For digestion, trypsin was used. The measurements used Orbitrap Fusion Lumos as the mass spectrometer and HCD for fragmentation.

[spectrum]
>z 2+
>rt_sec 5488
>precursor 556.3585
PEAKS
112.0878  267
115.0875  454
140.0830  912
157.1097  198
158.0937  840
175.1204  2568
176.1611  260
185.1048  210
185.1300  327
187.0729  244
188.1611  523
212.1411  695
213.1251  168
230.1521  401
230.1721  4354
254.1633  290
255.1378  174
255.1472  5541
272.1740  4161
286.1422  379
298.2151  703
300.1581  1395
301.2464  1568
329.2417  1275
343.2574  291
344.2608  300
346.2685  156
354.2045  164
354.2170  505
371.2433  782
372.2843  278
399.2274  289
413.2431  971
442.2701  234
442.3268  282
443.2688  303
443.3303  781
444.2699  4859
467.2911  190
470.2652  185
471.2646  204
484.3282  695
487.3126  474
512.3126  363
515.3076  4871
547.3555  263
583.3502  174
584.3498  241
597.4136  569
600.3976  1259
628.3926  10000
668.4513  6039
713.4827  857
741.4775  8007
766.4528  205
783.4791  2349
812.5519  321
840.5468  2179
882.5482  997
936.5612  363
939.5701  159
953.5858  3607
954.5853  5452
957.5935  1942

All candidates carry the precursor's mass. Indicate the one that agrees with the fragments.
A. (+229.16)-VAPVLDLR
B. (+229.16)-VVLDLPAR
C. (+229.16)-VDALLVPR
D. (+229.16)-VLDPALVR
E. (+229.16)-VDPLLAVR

C; (+229.16)-VDALLVPR.

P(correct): 99%
Fragment matches: b4 628.3926; b5 741.4775; y6 668.4513; y2-NH3 255.1472; b3 515.3076; b2 444.2699; intact tag 230.1721; y2 272.1740; y1 175.1204; y7 783.4791; b6 840.5468; a1 301.2464; int. DAL 300.1581; b1 329.2417; a4 600.3976; int. DALL 413.2431; a5 713.4827; y1-NH3 158.0937; y3 371.2433; int. ALL 298.2151; y4 484.3282; y5 597.4136; y3-NH3 354.2170; a3 487.3126; int. AL 185.1300; a6 812.5519; y2-H2O 254.1633; imm(R-NH3) 112.0878; prec-H2O++ 547.3555; int. DA 187.0729; y7-NH3 766.4528; y1-H2O 157.1097